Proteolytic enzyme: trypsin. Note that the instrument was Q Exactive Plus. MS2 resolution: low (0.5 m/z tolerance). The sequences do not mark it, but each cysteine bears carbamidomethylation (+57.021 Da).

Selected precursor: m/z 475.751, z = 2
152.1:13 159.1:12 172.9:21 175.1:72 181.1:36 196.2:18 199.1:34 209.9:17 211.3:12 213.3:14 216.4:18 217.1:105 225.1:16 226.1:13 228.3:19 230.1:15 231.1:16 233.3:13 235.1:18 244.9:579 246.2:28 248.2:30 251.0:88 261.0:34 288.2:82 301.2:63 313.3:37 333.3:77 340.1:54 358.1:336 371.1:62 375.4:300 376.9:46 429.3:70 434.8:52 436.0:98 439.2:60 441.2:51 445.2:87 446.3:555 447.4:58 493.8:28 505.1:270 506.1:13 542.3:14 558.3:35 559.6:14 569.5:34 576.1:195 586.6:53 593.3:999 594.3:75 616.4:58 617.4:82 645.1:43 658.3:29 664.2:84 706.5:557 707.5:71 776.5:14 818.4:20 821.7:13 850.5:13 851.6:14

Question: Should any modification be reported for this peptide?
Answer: No, there is none to report.

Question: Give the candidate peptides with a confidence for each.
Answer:
  DELFASLR | 99%

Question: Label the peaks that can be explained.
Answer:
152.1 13 unknown
159.1 12 unknown
172.9 21 unknown
175.1 72 y1
181.1 36 unknown
196.2 18 unknown
199.1 34 unknown
209.9 17 unknown
211.3 12 unknown
213.3 14 unknown
216.4 18 unknown
217.1 105 a2
225.1 16 unknown
226.1 13 unknown
228.3 19 unknown
230.1 15 unknown
231.1 16 unknown
233.3 13 unknown
235.1 18 unknown
244.9 579 b2
246.2 28 unknown
248.2 30 unknown
251.0 88 unknown
261.0 34 unknown
288.2 82 y2
301.2 63 unknown
313.3 37 unknown
333.3 77 unknown
340.1 54 b3-H2O
358.1 336 b3
371.1 62 unknown
375.4 300 y3
376.9 46 unknown
429.3 70 y4-NH3
434.8 52 unknown
436.0 98 unknown
439.2 60 unknown
441.2 51 unknown
445.2 87 unknown
446.3 555 y4
447.4 58 y4 isotope
493.8 28 unknown
505.1 270 b4
506.1 13 b4 isotope
542.3 14 unknown
558.3 35 b5-H2O
559.6 14 unknown
569.5 34 unknown
576.1 195 b5
586.6 53 unknown
593.3 999 y5
594.3 75 y5 isotope
616.4 58 unknown
617.4 82 unknown
645.1 43 b6-H2O
658.3 29 unknown
664.2 84 unknown
706.5 557 y6
707.5 71 y6 isotope
776.5 14 unknown
818.4 20 y7-NH3
821.7 13 unknown
850.5 13 unknown
851.6 14 unknown